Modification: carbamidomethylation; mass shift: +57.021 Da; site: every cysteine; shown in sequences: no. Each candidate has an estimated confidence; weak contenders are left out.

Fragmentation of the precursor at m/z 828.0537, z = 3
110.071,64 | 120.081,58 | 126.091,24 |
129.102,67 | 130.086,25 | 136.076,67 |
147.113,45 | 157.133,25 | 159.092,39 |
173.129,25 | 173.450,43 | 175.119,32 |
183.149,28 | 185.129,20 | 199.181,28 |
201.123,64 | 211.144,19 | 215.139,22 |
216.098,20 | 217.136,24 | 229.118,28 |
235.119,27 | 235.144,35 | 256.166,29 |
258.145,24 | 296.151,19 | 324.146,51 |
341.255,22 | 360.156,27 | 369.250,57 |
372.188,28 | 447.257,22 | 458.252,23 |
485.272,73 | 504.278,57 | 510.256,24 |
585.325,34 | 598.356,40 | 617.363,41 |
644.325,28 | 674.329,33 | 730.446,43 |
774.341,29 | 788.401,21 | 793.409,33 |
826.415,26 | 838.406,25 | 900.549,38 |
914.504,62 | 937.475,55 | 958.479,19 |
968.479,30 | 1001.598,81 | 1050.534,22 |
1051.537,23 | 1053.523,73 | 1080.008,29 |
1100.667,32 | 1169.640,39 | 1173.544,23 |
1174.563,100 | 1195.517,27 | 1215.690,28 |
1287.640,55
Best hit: HWDEWVDNIPHPFIADFSEK
Match probability: 90%
Next best: -
Modified residues: none | Elemental formula: C117H156N28O33 | Calculated monoisotopic mass: 2481.1390 Da | Error: +0.1 ppm | Intensity explained: 26% | Cleavages seen: 5 of 19 | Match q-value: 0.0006
Fragment matches:
110.071,64 immonium H | 120.081,58 immonium F | 126.091,24 ? |
129.102,67 y1-H2O | 130.086,25 y1-NH3 | 136.076,67 ? |
147.113,45 y1 | 157.133,25 ? | 159.092,39 immonium W |
173.129,25 ? | 173.450,43 ? | 175.119,32 ? |
183.149,28 ? | 185.129,20 ? | 199.181,28 ? |
201.123,64 ? | 211.144,19 ? | 215.139,22 ? |
216.098,20 ? | 217.136,24 ? | 229.118,28 ? |
235.119,27 ? | 235.144,35 ? | 256.166,29 ? |
258.145,24 y2-H2O | 296.151,19 a2 | 324.146,51 b2 |
341.255,22 ? | 360.156,27 ? | 369.250,57 ? |
372.188,28 ? | 447.257,22 ? | 458.252,23 ? |
485.272,73 ? | 504.278,57 ? | 510.256,24 y4 |
585.325,34 ? | 598.356,40 ? | 617.363,41 ? |
644.325,28 y11(2+) | 674.329,33 ? | 730.446,43 ? |
774.341,29 ? | 788.401,21 ? | 793.409,33 ? |
826.415,26 ? | 838.406,25 ? | 900.549,38 ? |
914.504,62 ? | 937.475,55 ? | 958.479,19 ? |
968.479,30 ? | 1001.598,81 ? | 1050.534,22 ? |
1051.537,23 ? | 1053.523,73 y9 | 1080.008,29 y18(2+) |
1100.667,32 ? | 1169.640,39 ? | 1173.544,23 ? |
1174.563,100 ? | 1195.517,27 b9 | 1215.690,28 ? |
1287.640,55 y11

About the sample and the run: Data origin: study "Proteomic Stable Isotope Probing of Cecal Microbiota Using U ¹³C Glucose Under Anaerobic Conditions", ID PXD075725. Proteomic stable isotope probing was used to identify active members of mouse cecal microbiota that assimilate carbon from glucose. Cecal microbiota were incubated anaerobically in deoxygenated M9 medium with 100% U-13C glucose, and proteins were analysed by metaproteomics to measure 13C incorporation. Sample conditions: organism: mouse cecal microbiota; treatment: 100% U-13C glucose labelling; medium: deoxygenated M9 medium with 0.3 g/L sodium thioglycolate; setting: anaerobic incubation. For digestion, trypsin was used. Fragmentation: HCD; instrument: Orbitrap Fusion Lumos.